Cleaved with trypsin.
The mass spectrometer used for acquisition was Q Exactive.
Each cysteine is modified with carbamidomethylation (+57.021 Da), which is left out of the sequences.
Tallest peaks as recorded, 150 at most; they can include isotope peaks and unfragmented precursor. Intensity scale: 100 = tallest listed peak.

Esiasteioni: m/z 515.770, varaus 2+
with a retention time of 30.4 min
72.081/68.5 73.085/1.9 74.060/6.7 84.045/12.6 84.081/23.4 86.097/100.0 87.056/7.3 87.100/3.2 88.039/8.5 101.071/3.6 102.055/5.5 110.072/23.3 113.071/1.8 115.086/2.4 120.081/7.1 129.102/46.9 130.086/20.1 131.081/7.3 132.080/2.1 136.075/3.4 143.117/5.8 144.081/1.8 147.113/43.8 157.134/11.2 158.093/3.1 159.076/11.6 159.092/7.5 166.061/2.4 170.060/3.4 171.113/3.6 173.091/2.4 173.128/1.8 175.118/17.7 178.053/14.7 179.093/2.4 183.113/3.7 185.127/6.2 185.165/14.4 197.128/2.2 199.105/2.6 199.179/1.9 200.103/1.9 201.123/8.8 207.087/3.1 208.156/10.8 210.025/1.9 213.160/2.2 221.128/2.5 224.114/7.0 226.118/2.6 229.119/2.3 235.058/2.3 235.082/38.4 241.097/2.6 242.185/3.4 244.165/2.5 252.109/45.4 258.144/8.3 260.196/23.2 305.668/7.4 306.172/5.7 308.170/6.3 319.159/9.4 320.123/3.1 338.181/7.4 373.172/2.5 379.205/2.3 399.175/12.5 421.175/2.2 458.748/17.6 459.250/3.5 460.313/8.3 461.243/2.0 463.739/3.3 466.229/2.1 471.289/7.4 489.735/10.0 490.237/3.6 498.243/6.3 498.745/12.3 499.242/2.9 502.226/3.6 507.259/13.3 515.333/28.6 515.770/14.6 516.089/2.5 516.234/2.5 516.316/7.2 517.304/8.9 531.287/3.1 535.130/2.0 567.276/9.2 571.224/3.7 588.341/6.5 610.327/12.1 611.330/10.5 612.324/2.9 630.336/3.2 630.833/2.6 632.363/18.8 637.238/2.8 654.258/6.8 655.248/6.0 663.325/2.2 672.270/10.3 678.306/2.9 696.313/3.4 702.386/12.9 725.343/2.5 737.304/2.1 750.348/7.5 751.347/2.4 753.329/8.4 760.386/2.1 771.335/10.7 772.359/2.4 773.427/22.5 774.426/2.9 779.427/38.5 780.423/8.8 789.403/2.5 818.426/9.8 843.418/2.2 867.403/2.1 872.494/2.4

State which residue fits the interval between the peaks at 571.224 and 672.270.
Taking the difference yields 101.046, in agreement with threonine (T), residue mass 101.048.

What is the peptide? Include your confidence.
NHFGDTVLK
Match probability: 99%

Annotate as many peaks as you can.
m/z 86.097: imm L/I
m/z 72.081: imm V
m/z 129.102: y(1)-H2O+
m/z 252.109: b(2)+
m/z 147.113: y(1)+
m/z 779.427: y(7)+
m/z 235.082: b(2)-NH3+
m/z 84.081: imm K-NH3
m/z 110.072: imm H
m/z 260.196: y(2)+
m/z 130.086: y(1)-NH3+
m/z 632.363: y(6)+
m/z 458.748: y(8)++
m/z 515.770: p++
m/z 185.165: internal VL-CO
m/z 507.259: p-NH3++
m/z 399.175: b(3)+
m/z 771.335: b(7)+
m/z 672.270: b(6)+
m/z 780.423: y(7)+ isotope
m/z 201.123: internal TV
m/z 88.039: imm D
m/z 753.329: b(7)-H2O+
m/z 460.313: y(4)+
m/z 87.056: a(1)+
m/z 120.081: imm F
m/z 224.114: a(2)+
m/z 654.258: b(6)-H2O+
m/z 74.060: imm T
m/z 308.170: y(6)-NH3++
m/z 655.248: b(6)-NH3+
m/z 183.113: internal TV-H2O
m/z 571.224: b(5)+
m/z 459.250: y(8)++ isotope
m/z 242.185: y(2)-H2O+
m/z 87.100: imm L/I isotope
m/z 320.123: internal FGD
m/z 373.172: internal GDTV
m/z 213.160: internal VL
m/z 867.403: b(8)-NH3+
m/z 73.085: imm V isotope
m/z 173.128: internal TV-CO

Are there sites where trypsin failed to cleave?
None were missed.

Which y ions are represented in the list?
y1, y2, y4, y6, y7 and y8.

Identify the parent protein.
Chromosome partitioning protein ParA (RAM_47995, A0A9R0PEZ6), residues 248 to 256.

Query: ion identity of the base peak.
The peak at m/z 86.097 comes from imm L/I, that is, the immonium ion of leucine or isoleucine.